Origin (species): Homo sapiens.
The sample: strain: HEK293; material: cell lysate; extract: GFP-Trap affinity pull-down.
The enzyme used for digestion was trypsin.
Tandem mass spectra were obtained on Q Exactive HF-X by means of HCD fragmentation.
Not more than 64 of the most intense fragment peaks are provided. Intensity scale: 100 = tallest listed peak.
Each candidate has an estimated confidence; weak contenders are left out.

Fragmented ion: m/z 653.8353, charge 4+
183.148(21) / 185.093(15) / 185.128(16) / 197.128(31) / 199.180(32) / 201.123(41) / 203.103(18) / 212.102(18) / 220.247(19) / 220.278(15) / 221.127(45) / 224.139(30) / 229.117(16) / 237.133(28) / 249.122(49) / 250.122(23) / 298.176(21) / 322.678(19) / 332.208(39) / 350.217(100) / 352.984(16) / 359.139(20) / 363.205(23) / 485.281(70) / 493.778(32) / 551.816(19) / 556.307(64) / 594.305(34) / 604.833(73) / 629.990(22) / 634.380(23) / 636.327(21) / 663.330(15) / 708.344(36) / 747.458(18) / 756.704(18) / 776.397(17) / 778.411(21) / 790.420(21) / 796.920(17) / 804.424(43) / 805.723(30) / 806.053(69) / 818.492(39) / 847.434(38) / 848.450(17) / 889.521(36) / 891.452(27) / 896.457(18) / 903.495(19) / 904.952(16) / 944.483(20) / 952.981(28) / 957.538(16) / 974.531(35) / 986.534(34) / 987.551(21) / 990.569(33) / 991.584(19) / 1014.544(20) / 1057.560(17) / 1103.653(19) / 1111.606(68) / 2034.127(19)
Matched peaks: y_2 at 250.122, y_3 at 363.205, y_8 at 804.424, y_9 at 903.495, y_10 at 974.531, y_11++ at 551.816, y_15++ at 796.920, y_16++ at 847.434, y_18++ at 952.981, b_2 at 237.133, b_3 at 350.217, b_4++ at 224.139, b_5 at 594.305, b_6 at 708.344, b_16++ at 904.952, y_18-NH3++ at 944.483, b_3-H2O at 332.208, int. PM(ox)N at 359.139
First choice: HVIPM(ox)NPNTDDLFKAVGDGIVLCK
Confidence in the match: very high
Formula: C115H186N30O35S2 | Precursor error: -0.7 ppm | Matched intensity: 30% | Backbone bonds with an ion: 13 of 23 | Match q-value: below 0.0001 | From protein: Plastin-3 (PLS3, P13797) | Location: 145-168 | Protein's organism: Homo sapiens